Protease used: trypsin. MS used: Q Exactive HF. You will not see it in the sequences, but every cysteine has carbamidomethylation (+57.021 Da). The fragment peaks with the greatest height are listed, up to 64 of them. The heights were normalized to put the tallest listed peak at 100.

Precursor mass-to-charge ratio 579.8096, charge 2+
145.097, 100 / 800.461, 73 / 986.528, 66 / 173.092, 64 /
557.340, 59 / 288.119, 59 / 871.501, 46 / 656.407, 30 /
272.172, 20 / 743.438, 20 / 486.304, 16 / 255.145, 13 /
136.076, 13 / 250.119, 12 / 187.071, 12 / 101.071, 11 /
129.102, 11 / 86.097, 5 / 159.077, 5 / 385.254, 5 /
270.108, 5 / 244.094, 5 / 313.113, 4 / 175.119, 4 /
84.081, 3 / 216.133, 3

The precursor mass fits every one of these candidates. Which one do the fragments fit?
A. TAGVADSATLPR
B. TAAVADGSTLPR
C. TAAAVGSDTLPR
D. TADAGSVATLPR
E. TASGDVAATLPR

Result: D, TADAGSVATLPR. Matched b and y ions by option: 7 for A, 6 for B, 6 for C, 12 for D and 7 for E.

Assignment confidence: very strong
Annotation: 175.119 [y1], 272.172 [y2], 385.254 [y3], 486.304 [y4], 557.340 [y5], 656.407 [y6], 743.438 [y7], 800.461 [y8], 871.501 [y9], 986.528 [y10], 173.092 [b2], 288.119 [b3], 255.145 [y2-NH3], 270.108 [b3-H2O], 145.097 [a2], 159.077 [internal-AD-CO], 187.071 [internal-AD], 244.094 [internal-DAG], 86.097 [imm L/I]